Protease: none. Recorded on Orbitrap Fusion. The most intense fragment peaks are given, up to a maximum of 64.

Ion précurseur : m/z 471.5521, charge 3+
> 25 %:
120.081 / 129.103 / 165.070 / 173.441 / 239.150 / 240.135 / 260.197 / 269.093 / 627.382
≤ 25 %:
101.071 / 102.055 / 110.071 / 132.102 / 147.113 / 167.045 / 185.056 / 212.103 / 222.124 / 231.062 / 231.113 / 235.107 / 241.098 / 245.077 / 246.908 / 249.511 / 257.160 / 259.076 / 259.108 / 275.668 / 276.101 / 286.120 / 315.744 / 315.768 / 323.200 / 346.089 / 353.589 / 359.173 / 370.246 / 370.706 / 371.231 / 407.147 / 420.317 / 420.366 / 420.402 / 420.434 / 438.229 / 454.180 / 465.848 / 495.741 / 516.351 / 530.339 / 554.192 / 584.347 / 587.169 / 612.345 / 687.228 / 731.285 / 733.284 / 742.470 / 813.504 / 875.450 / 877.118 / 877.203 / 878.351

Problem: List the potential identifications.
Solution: {"M[Oxidation]QFDDDEKQKL": 0.99}

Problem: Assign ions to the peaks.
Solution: {"120.08": "imm(F)", "627.38": "y5-H2O", "260.20": "y2", "101.07": "imm(Q)", "276.10": "b2", "132.10": "y1", "371.23": "y3-NH3", "346.09": "internal DDD", "516.35": "y4", "323.20": "y5++", "875.45": "y7", "370.25": "y3-H2O", "359.17": "b3-CH4SO", "438.23": "y7++", "495.74": "y8++", "102.06": "imm(E)", "259.08": "b2-NH3", "212.10": "b2-CH4SO"}

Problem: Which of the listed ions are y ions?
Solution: y1, y2, y4, y5, y7 and y8.